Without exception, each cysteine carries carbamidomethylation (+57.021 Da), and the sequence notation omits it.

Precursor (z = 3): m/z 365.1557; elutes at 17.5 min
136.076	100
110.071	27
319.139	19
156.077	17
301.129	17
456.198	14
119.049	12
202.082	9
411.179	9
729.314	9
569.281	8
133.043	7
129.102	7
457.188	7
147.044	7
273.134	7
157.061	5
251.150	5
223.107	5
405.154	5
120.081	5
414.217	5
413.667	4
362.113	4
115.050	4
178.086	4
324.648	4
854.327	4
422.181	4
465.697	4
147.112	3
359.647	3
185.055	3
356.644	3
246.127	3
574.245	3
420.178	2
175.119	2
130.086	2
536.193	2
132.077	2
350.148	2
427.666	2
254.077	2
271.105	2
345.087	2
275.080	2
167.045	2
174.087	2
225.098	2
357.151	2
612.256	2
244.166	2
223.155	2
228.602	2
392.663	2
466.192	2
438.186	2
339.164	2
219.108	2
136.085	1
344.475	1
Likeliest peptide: YSNCLHYH, confident
Chemical formula: C48H64N14O14S; Intensity explained: 71%; Bonds covered: 7 of 7; Residues the ladder does not order: none
Fragment ions: y1 (156.08) | y2 (319.14) | y3 (456.20) | y3^2 (228.60) | y4 (569.28) | y5 (729.31) | y6^2 (422.18) | y7^2 (465.70) | y2-H2O (301.13) | y3-H2O (438.19) | y6-NH3^2 (413.67) | y7-NH3^2 (457.19) | a2 (223.11) | internal-SN-CO (174.09) | internal-SN (202.08) | internal-LH-CO (223.16) | internal-LH (251.15) | internal-NC (275.08) | internal-SNC (362.11) | internal-CLH (411.18) | internal-LHY (414.22) | internal-CLHY (574.25) | H immonium (110.07) | C(cam) immonium (133.04) | Y immonium (136.08) | y7^2 M+1 (466.19)

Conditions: The sample: run type: standard; material: synthetic tryptic peptide pool. Acquired on Orbitrap Fusion ETD with HCD. Source: synthetic peptides.